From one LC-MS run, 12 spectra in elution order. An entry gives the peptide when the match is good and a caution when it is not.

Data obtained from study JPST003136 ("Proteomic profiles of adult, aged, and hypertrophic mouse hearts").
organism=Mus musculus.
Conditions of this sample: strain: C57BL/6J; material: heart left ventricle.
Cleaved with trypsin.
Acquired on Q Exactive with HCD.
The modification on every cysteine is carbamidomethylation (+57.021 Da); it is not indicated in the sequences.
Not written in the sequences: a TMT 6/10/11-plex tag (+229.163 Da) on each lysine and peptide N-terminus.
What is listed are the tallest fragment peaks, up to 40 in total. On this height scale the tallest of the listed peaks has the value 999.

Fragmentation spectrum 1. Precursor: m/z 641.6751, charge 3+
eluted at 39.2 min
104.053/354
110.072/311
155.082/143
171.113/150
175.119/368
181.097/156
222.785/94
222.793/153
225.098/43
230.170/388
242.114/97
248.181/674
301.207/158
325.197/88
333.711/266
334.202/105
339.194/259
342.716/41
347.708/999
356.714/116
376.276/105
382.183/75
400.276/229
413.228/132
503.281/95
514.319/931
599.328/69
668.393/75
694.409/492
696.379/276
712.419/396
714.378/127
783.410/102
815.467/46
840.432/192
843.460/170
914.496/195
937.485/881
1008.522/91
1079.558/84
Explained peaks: 514.319 b3, 937.485 y9, 694.409 b5-H2O, 712.419 b5, 230.170 tag ion, 175.119 y1, 104.053 Imm-M, 110.072 Imm-H, 696.379 y6, 400.276 b2, 914.496 b7, 840.432 y8, 843.460 b6, 301.207 b1, 155.082 int(PG), 783.410 y7, 242.114 int(PGS), 1008.522 y10, 1079.558 y11, 382.183 y3-NH3, 599.328 y5, 815.467 a6, 225.098 int(SH)
Proposed peptide: AVNPTMAAPGSPSLSHR as its M+1 isotope
Confidence: 99%
PTMs: only the fixed ones
Protein: Tensin-1 (Tns1, E9Q0S6)
Order not fixed by the main ion series: P4-T5, S13-H16

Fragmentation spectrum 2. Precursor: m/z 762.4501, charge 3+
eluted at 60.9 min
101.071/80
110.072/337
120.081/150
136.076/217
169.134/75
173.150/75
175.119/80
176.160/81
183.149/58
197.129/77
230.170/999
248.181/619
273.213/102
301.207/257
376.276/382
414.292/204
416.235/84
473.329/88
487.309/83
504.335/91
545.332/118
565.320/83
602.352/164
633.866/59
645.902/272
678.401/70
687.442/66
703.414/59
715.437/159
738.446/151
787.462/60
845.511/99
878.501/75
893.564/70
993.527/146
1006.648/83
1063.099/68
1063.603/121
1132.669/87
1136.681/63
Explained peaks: 230.170 tag ion, 376.276 y1, 645.902 y7 2+, 301.207 b1, 136.076 Imm-Y, 414.292 b2, 602.352 b4, 715.437 b5, 993.527 b7, 545.332 b3, 273.213 a1, 1006.648 y4, 101.071 Imm-Q, 878.501 b6, 893.564 y3, 687.442 a5, 703.414 y8 2+
Proposed peptide: ALMGLYN(deam)GQVLCKK as its M+2 isotope
Confidence: 90%
PTMs: deamidation on N7
Protein: Trifunctional enzyme subunit alpha, mitochondrial (Hadha, Q8BMS1)
Order not fixed by the main ion series: G8-V10, C12-K13

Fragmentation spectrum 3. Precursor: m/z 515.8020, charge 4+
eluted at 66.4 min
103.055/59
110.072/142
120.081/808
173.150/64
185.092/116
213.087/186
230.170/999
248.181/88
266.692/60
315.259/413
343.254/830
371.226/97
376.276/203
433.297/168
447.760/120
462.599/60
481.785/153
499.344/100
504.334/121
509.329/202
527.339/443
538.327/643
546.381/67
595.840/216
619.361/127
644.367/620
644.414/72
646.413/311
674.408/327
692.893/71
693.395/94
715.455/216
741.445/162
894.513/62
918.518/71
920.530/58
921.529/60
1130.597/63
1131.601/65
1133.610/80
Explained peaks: 230.170 tag ion, 343.254 b1, 120.081 Imm-F, 538.327 y7 2+, 644.367 y9 2+, 527.339 b3, 315.259 a1, 674.408 b4, 646.413 a4, 595.840 y8 2+, 376.276 y1, 509.329 b3-H2O, 213.087 int(PD), 741.445 y4-NH3, 481.785 y6 2+, 185.092 int(PS), 499.344 a3, 371.226 y4-NH3 2+, 693.395 y10 2+ M+1, 692.893 y10 2+, 266.692 y2 2+
Proposed peptide: IPSFPPDLGFPERK as its M+2 isotope
Confidence: 99%
PTMs: only the fixed ones
Protein: NADH dehydrogenase [ubiquinone] 1 beta subcomplex subunit 7 (Ndufb7, Q9CR61)
Order not fixed by the main ion series: P2-S3, G9-E12

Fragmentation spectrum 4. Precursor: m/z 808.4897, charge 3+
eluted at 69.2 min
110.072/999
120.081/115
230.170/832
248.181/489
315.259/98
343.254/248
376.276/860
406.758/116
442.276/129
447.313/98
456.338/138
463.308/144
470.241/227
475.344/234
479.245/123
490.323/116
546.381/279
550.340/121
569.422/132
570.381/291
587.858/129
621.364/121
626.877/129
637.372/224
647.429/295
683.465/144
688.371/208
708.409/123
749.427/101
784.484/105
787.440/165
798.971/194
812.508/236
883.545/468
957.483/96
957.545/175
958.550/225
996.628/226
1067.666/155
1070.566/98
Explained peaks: 110.072 Imm-H, 376.276 y1, 230.170 tag ion, 883.545 b6, 647.429 y4, 546.381 y3, 343.254 b1, 812.508 b5, 475.344 y2, 996.628 b7, 958.550 y7, 1067.666 b8, 683.465 b4, 456.338 b2, 569.422 b3, 784.484 y5, 315.259 a1
Proposed peptide: LLLNEAIAQGLVSSHTAVK as its M+1 isotope
Confidence: 99%
PTMs: only the fixed ones
Protein: Microtubule-actin cross-linking factor 1, isoforms 1/2/3/4 (Macf1, Q9QXZ0)
Order not fixed by the main ion series: Q9-V12

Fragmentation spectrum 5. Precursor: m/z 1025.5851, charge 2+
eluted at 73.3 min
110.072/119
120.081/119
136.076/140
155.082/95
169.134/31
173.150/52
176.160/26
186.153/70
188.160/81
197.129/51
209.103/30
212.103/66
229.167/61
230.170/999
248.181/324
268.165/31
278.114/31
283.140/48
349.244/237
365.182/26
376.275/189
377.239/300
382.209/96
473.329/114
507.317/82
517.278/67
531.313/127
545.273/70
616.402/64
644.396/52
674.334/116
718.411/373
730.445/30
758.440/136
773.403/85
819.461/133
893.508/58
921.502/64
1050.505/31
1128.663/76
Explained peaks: 230.170 tag ion, 718.411 y4, 377.239 b1, 349.244 a1, 376.275 y1, 136.076 Imm-Y, 758.440 b5, 819.461 y5, 531.313 b3, 120.081 Imm-F, 382.209 int(PGIN), 155.082 int(PG), 507.317 y2, 1128.663 y8, 545.273 int(PGINY), 212.103 int(PN), 921.502 b6, 616.402 a4, 893.508 a6, 644.396 b4, 197.129 int(PV), 169.134 int(PV-CO), 268.165 int(PGI), 278.114 int(NY), 730.445 a5
Proposed peptide: FPGINYPVLTPNMK as its M+1 isotope
Confidence: 99%
PTMs: only the fixed ones
Protein: Hydroxymethylglutaryl-CoA lyase, mitochondrial (Hmgcl, P38060)
Order not fixed by the main ion series: P2-G3, P7-L9, P11-N12

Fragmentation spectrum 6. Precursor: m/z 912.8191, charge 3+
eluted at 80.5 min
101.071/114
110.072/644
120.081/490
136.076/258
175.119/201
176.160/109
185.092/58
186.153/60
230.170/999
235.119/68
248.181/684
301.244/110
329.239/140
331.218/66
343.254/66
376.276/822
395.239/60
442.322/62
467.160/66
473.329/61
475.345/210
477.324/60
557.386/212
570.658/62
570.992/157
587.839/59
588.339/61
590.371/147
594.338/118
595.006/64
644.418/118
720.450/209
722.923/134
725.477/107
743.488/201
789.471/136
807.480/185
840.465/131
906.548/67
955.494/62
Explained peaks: 230.170 tag ion, 376.276 y1, 136.076 Imm-Y, 557.386 b3, 475.345 y2, 720.450 b4, 807.480 b5, 590.371 y3, 789.471 b5-H2O, 840.465 y5, 906.548 b6, 331.218 b1, 955.494 y6
Proposed peptide: TILYSVANTLVNCTN(deam)SYDVK as its M+2 isotope
Confidence: 80%
Not ruled out: something unlisted, 20%

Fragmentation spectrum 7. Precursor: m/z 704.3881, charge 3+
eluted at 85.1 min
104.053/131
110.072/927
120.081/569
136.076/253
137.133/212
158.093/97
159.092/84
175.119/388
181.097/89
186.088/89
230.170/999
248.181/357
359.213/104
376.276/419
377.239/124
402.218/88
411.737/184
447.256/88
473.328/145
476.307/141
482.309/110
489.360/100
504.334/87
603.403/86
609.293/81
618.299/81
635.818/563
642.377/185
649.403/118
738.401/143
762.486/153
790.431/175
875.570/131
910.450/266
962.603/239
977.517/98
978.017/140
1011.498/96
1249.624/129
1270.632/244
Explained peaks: 230.170 tag ion, 110.072 Imm-H, 120.081 Imm-F, 175.119 y1, 910.450 b6, 962.603 y8, 762.486 y6, 738.401 b4, 476.307 b2, 875.570 y7, 377.239 b1, 649.403 y5, 158.093 y1-NH3, 1011.498 b7, 609.293 b9-H2O 2+, 618.299 b9 2+
Proposed peptide: FVFDGDTHSLIILFTR as its M+1 isotope
Confidence: 99%
PTMs: only the fixed ones
Protein: Titin (Ttn, A2ASS6)
Order not fixed by the main ion series: F3-D4, G5-D6, I12-T15

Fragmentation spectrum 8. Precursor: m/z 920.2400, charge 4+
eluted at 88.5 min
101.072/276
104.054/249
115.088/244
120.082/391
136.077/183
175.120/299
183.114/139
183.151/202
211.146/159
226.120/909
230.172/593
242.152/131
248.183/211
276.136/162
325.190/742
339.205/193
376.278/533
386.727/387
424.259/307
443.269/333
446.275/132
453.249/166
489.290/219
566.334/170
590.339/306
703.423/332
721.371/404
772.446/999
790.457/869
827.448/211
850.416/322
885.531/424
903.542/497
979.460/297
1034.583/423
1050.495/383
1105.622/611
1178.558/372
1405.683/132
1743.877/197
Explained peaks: 772.446 b6-H2O, 226.120 int(PQ), 790.457 b6, 325.190 int(PQV), 1105.622 b9, 230.172 tag ion, 903.542 b7, 885.531 b7-H2O, 1034.583 b8, 721.371 y7, 120.082 Imm-F, 1050.495 y10, 1178.558 y11, 703.423 b5, 850.416 y8, 424.259 int(PQVV), 590.339 b4, 175.120 y1, 979.460 y9, 101.072 Imm-Q, 104.054 Imm-M, 489.290 b3, 183.151 int(PL-CO), 1743.877 y16, 339.205 int(QPL), 566.334 int(PLQNL), 453.249 int(PLQN), 276.136 int(FQ), 211.146 int(PL), 1405.683 y13, 446.275 y4, 242.152 int(LQ)
Proposed peptide: TSATLSIMAPQVVFQQPLQNLQAEEGSMASLR as its M+3 isotope
Confidence: 95%
PTMs: only the fixed ones
Protein: Obscurin (Obscn, A2AAJ9)
Order not fixed by the main ion series: T1-A3, P10-Q16, P17-Q19, N20-L21, G26-M28, A29-L31

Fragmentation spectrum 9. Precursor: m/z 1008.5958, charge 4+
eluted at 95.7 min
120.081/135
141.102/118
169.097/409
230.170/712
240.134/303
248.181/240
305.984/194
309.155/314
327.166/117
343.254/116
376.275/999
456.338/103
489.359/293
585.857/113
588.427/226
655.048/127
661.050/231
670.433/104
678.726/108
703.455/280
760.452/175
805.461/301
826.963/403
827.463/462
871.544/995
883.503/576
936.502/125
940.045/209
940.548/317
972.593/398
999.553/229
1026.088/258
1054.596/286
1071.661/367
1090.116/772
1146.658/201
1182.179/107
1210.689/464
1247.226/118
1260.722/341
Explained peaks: 376.275 y1, 871.544 y6, 1090.116 b20 2+, 230.170 tag ion, 883.503 b15 2+, 1210.689 b23 2+, 827.463 b14 2+ M+1, 169.097 int(PA), 826.963 b14 2+, 972.593 y7, 1071.661 y8, 940.548 b16 2+ M+1, 240.134 int(PAA), 489.359 y2, 1054.596 b19 2+, 703.455 y4, 1026.088 b18 2+, 999.553 b7, 588.427 y3, 940.045 b16 2+, 1146.658 b21 2+, 141.102 int(PA-CO), 327.166 int(PAAS), 343.254 b1, 1182.179 b22 2+, 456.338 b2
Proposed peptide: LLLADEN(deam)GRVGGINLLTAGALAGVPAASLVTPADVIK as its M+2 isotope
Confidence: 90%
PTMs: deamidation on N7
Protein: Electrogenic aspartate/glutamate antiporter SLC25A12, mitochondrial (Slc25a12, Q8BH59)
Order not fixed by the main ion series: L3-N7, G8-N14, T17-A18, V24-L29, P32-A33

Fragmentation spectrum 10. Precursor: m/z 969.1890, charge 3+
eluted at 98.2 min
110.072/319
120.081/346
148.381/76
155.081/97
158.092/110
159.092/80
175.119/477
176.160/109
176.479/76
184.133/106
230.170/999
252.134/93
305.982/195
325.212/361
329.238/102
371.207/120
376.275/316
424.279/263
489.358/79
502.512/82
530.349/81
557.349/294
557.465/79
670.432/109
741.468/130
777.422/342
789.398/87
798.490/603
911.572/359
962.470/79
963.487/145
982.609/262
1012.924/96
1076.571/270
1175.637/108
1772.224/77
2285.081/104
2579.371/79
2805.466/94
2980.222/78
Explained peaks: 230.170 tag ion, 798.490 b6, 175.119 y1, 911.572 b7, 120.081 Imm-F, 777.422 y7, 557.349 b3, 1076.571 y10, 982.609 b8, 963.487 y9, 741.468 b5, 158.092 y1-NH3, 670.432 b4, 1175.637 y11, 329.238 b1, 155.081 int(PG), 252.134 int(PGP)
Proposed peptide: VVELAGLAPGPFCGMVLADFGAEVVR as its M+2 isotope
Confidence: 90%
PTMs: only the fixed ones
Protein: Alpha-methylacyl-CoA racemase (Amacr, O09174)
Order not fixed by the main ion series: V2-E3, P9-M15, A18-D19, F20-V25

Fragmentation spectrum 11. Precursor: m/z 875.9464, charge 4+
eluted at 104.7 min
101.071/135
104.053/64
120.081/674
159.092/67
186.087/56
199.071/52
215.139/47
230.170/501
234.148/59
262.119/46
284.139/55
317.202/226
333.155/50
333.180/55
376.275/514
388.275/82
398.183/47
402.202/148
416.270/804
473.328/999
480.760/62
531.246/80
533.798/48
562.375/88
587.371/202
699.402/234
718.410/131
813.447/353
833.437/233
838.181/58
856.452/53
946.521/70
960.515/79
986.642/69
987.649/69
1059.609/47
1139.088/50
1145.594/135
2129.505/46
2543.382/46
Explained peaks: 473.328 y2, 416.270 b2, 120.081 Imm-F, 376.275 y1, 230.170 tag ion, 813.447 b5, 699.402 b4, 833.437 y5, 317.202 b1, 587.371 y3, 101.071 Imm-Q, 1145.594 b8, 718.410 y4, 388.275 a2, 960.515 b6, 946.521 y6, 159.092 Imm-W, 104.053 Imm-M, 186.087 int(GQ), 284.139 int(PW), 333.155 int(FGQ), 1059.609 y7, 398.183 int(PWN), 262.119 int(NF)
Proposed peptide: SVPWNFGQFEDGILDTCLMLLDMNPK as its M+2 isotope
Confidence: 99%
PTMs: only the fixed ones
Protein: Protein-glutamine gamma-glutamyltransferase 2 (Tgm2, P21981)
Order not fixed by the main ion series: P3-W4, G7-Q8, F9-M19

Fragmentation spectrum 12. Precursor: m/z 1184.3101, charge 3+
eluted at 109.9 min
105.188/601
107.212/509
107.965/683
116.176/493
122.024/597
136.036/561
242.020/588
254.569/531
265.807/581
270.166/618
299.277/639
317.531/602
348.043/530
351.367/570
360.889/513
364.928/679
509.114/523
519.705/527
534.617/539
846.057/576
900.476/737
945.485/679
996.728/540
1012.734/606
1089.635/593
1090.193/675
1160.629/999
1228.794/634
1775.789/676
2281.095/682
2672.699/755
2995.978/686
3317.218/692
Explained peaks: 1160.629 b8, 900.476 b6, 1089.635 y8
Proposed peptide: AEGLWNLFLPAVSGLSQVDYALIAEETGK as its M+1 isotope
Confidence: 40%
Not ruled out: AEGLWNLFLPAVSGLSQ(deam)VDYALIAEETGK, 20%; something unlisted, 40%
The extra dalton could be deamidation or an isotope peak.